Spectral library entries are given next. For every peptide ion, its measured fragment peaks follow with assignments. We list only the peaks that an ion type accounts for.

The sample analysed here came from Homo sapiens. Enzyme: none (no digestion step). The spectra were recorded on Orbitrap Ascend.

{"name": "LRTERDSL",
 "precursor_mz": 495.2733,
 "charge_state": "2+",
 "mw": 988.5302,
 "peaks": [[720.353, 2, "y6"], [771.411, 5, "b6"], [841.417, 1, "b7-NH3"], [858.428, 1, "b7"], [859.427, 1, "y7-NH3"], [876.454, 18, "y7"], [989.539, 100, "p"]]}
Probability: 99%

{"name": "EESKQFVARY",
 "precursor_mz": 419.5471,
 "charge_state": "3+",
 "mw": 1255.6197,
 "peaks": [[231.100, 8, "a2"], [241.082, 8, "b2-H2O"], [321.155, 7, "y2-NH3"], [338.183, 7, "y2"], [409.220, 100, "y3"], [456.211, 9, "b4-H2O"], [473.237, 9, "int. ESKQ"], [508.288, 60, "y4"], [584.266, 27, "b5-H2O"], [655.354, 27, "y5"], [731.338, 14, "b6-H2O"], [783.415, 18, "y6"]]}
Probability: 99%